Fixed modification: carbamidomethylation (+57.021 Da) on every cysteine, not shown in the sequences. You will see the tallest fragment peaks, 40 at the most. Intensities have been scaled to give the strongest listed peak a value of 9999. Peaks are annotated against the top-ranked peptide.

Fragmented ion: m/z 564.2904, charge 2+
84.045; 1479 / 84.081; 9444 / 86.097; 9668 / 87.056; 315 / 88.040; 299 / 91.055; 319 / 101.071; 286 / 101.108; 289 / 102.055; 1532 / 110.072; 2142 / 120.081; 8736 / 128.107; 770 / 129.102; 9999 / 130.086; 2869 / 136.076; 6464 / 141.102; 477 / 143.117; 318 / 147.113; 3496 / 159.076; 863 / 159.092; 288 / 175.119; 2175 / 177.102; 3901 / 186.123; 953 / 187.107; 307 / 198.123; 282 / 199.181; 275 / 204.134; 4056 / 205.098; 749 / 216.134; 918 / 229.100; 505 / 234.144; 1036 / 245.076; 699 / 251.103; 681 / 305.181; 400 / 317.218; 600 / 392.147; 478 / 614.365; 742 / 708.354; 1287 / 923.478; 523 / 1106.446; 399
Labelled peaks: 147.113: y(1); 204.134: y(2); 317.218: y(3); 708.354: y(6); 923.478: y(8); 205.098: b(2); 129.102: y(1)-H2O; 130.086: y(1)-NH3; 186.123: y(2)-H2O; 187.107: y(2)-NH3; 177.102: a(2); 198.123: internal-SK-H2O; 216.134: internal-SK; 245.076: internal-DE; 392.147: internal-DEF; 84.045: imm(E-H2O); 84.081: imm(K-NH3); 86.097: imm(L/I); 88.040: imm(D); 101.108: imm(K); 102.055: imm(E); 120.081: imm(F)
Best match: GFSKDEFLGK (99%)
Mods: none
Formula: C52H78N12O16
Calculated mass: 1126.5659 Da
Mass error: +0.3 ppm
Bond coverage: 5 of 9
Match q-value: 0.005
Precursor neutral mass: 1126.566 Da
Order not fixed by the main ion series: G1-F2, S3-K4, D5-F7

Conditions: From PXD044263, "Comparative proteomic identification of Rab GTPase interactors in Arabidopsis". The sample was taken from Arabidopsis thaliana. Sample details: strain: Col-0; material: roots; treatment: naphthyl acetic acid; dose: 5 µM; time: 3 days after treatment (17 days growth); medium: 0.3x Murashige and Skoog, 1% sucrose, liquid; extract: anti-GFP co-immunoprecipitation of crosslinked microsomes. Peptides were produced with trypsin as the protease. Data acquired on Q Exactive.